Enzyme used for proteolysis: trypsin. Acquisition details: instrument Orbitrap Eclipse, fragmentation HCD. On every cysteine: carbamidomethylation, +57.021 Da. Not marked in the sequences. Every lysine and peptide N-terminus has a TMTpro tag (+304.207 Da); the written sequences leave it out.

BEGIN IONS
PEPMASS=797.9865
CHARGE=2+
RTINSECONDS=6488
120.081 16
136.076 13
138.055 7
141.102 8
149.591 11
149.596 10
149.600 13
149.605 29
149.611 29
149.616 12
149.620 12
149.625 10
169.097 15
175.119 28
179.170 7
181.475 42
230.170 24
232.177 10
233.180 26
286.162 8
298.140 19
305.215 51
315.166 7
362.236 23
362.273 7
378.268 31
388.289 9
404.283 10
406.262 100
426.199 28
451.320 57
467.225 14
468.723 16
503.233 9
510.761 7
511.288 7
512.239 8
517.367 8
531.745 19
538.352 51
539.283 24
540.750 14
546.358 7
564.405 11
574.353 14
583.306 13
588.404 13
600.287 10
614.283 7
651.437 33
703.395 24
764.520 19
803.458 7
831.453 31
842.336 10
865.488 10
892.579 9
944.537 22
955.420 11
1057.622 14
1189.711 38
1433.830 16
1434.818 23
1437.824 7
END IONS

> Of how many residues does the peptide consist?
Residues: 9.

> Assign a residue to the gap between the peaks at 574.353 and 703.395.
Gap: 129.042 | Match: glutamate (E) | Residue mass: 129.043

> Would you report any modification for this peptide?
No reportable modification.

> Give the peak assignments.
[(451.320, "y1 +K"), (538.352, "y2 +S"), (651.437, "y3 +L"), (764.520, "y4 +L"), (892.579, "y5 +Q"), (1189.711, "y8 +PAE"), (406.262, "b1 +T"), (574.353, "b3 +PA"), (703.395, "b4 +E"), (831.453, "b5 +Q"), (944.537, "b6 +L"), (1057.622, "b7 +L"), (378.268, "a1"), (546.358, "a3"), (803.458, "a5"), (298.140, "int. PAE"), (426.199, "int. PAEQ"), (539.283, "int. PAEQL"), (305.215, "whole tag")]

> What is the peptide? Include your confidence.
TPAEQLLSK - confident, 99%
Probably mixed in: VLAVNQENEHLMEDYER [z=3] - y1 175.119, y3 467.225, b2 517.367, b3 588.404, y6 842.336, y7 955.420